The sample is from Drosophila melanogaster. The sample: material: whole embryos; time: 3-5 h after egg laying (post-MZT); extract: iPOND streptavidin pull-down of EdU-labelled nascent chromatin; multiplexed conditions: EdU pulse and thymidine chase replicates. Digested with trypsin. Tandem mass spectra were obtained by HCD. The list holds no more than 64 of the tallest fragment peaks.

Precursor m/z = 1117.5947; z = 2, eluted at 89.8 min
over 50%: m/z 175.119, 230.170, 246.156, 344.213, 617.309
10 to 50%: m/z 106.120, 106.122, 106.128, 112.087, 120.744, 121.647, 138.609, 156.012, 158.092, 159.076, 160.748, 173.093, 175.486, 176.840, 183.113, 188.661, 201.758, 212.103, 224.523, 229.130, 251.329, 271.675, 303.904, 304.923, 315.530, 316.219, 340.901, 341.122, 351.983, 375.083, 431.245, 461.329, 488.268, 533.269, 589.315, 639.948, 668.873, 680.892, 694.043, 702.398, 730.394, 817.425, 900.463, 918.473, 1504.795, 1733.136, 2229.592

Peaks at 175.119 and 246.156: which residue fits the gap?
The step is 71.037; alanine (A) has residue mass 71.037 and matches it.

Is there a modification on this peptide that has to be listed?
Yes. To report: a TMT 6/10/11-plex tag on the N-terminus.

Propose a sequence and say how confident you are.
[+229.1629]-NSGEISTVVATASALASAEAR
Confidence in the match: confident

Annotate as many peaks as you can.
175.119  y1
246.156  y2
533.269  y5
1504.795  y16
344.213  b1
431.245  b2
488.268  b3
617.309  b4
730.394  b5
817.425  b6
918.473  b7
158.092  y1-17
229.130  y2-17
900.463  b7-18
316.219  a1
589.315  a4
702.398  a5
159.076  internal-AS
173.093  internal-AT
112.087  Imm-R-17
230.170  tag ion